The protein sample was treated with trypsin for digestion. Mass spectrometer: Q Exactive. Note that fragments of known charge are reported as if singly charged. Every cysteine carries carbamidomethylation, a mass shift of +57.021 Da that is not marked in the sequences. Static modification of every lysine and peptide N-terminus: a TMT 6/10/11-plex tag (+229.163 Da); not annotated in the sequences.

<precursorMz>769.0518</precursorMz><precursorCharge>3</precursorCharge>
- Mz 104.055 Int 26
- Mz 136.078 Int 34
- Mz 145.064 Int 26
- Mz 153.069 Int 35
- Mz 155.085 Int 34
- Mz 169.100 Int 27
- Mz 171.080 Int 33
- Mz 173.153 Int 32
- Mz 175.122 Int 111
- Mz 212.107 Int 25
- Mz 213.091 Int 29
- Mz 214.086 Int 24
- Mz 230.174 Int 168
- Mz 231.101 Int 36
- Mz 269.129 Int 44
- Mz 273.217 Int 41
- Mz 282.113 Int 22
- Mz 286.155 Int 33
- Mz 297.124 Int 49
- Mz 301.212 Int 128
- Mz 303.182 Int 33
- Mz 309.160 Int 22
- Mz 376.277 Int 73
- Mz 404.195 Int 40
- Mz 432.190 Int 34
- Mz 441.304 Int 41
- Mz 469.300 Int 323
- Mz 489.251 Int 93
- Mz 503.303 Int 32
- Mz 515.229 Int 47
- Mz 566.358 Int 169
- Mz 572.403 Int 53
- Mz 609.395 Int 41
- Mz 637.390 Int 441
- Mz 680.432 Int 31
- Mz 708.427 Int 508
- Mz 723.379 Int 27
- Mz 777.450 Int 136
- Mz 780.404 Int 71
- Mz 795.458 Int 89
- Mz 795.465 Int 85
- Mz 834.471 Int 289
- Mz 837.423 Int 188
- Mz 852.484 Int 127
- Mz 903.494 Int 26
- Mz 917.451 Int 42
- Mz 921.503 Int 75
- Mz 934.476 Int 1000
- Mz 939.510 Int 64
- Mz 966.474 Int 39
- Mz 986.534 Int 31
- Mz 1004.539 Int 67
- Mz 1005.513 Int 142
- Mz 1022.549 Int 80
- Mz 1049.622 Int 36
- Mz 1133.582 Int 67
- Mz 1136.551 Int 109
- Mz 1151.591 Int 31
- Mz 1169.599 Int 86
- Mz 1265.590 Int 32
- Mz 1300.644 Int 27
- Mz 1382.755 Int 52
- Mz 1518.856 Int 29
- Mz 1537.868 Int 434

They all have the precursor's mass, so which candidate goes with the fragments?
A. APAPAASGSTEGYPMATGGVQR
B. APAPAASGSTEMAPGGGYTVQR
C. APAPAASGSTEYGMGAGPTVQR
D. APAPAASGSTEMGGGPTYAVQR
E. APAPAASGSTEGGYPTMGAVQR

B. Series b and y, matched ions: 13 for A, 20 for B, 14 for C, 15 for D and 13 for E.

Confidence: 0.99
Ion assignments:
* 104.055 = M immonium
* 136.078 = Y immonium
* 175.122 = y1
* 273.217 = a1
* 286.155 = y2-NH3
* 301.212 = b1
* 303.182 = y2
* 432.190 = int. PGGGY
* 441.304 = a3
* 469.300 = b3
* 503.303 = y4
* 566.358 = b4
* 609.395 = a5
* 637.390 = b5
* 680.432 = a6
* 708.427 = b6
* 723.379 = y6
* 777.450 = b7-H2O
* 780.404 = y7
* 795.458 = b7
* 834.471 = b8-H2O
* 837.423 = y8
* 852.484 = b8
* 917.451 = y9-NH3
* 921.503 = b9-H2O
* 934.476 = y9
* 939.510 = b9
* 1005.513 = y10
* 1022.549 = b10-H2O
* 1136.551 = y11
* 1151.591 = b11-H2O
* 1169.599 = b11
* 1265.590 = y12
* 1300.644 = b12